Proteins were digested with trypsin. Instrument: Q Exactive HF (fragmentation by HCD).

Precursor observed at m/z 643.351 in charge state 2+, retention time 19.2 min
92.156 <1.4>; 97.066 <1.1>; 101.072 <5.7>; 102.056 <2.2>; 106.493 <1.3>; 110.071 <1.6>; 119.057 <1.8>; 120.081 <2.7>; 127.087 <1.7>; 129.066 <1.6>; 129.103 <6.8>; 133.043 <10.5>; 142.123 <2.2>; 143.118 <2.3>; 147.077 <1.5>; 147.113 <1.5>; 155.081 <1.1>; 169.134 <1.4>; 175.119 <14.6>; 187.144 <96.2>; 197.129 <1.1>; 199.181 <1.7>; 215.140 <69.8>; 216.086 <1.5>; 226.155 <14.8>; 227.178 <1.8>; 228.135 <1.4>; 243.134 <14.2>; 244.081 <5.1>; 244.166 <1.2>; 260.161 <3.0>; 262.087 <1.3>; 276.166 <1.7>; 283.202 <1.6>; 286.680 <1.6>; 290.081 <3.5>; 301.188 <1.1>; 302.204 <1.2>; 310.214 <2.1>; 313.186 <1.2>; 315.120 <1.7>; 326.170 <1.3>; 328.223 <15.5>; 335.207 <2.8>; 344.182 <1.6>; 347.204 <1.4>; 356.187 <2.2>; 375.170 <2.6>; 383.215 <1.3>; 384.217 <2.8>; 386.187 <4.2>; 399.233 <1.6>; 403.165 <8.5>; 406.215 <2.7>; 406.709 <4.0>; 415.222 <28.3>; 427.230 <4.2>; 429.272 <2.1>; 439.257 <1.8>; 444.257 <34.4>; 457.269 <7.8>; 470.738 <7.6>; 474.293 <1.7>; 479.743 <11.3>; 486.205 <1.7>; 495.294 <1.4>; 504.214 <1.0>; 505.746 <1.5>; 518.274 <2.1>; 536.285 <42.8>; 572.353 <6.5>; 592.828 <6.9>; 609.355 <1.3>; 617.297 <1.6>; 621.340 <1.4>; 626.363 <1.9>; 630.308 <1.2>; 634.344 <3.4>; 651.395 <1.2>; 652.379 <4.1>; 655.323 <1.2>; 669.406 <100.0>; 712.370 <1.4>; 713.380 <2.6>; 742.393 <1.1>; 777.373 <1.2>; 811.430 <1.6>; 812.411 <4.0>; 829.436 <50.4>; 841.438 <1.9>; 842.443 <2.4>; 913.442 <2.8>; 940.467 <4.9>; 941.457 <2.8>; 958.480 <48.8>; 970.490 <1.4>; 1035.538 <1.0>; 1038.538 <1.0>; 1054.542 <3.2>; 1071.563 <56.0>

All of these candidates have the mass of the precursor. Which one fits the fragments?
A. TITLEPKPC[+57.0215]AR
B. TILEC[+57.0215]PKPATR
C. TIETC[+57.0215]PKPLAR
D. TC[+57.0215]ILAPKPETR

Answer: B (TILEC[+57.0215]PKPATR).

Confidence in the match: 99%
Annotation: 102.056 -> immonium E | 133.043 -> immonium C(cam) | 175.119 -> y1 | 187.144 -> a2 | 197.129 -> b2-18 | 199.181 -> int. IL-28 | 215.140 -> b2 | 226.155 -> int. PK | 227.178 -> int. IL | 243.134 -> int. LE | 262.087 -> int. EC[+57.0215]-28 | 276.166 -> y2 | 286.680 -> y5(2+) | 290.081 -> int. EC[+57.0215] | 310.214 -> b3-18 | 328.223 -> b3 | 335.207 -> y6(2+) | 347.204 -> y3 | 386.187 -> int. C[+57.0215]PK | 403.165 -> int. LEC[+57.0215] | 406.215 -> y7-18(2+) | 406.709 -> y7-17(2+) | 415.222 -> y7(2+) | 427.230 -> y4-17 | 429.272 -> a4 | 439.257 -> b4-18 | 444.257 -> y4 | 457.269 -> b4 | 470.738 -> y8-18(2+) | 479.743 -> y8(2+) | 495.294 -> int. PKPAT | 536.285 -> y9(2+) | 572.353 -> y5 | 592.828 -> y10(2+) | 617.297 -> b5 | 634.344 -> parent-18(2+) | 651.395 -> y6-18 | 652.379 -> y6-17 | 669.406 -> y6 | 811.430 -> y7-18 | 812.411 -> y7-17 | 829.436 -> y7 | 842.443 -> b7 | 940.467 -> y8-18 | 941.457 -> y8-17 | 958.480 -> y8 | 1054.542 -> y9-17 | 1071.563 -> y9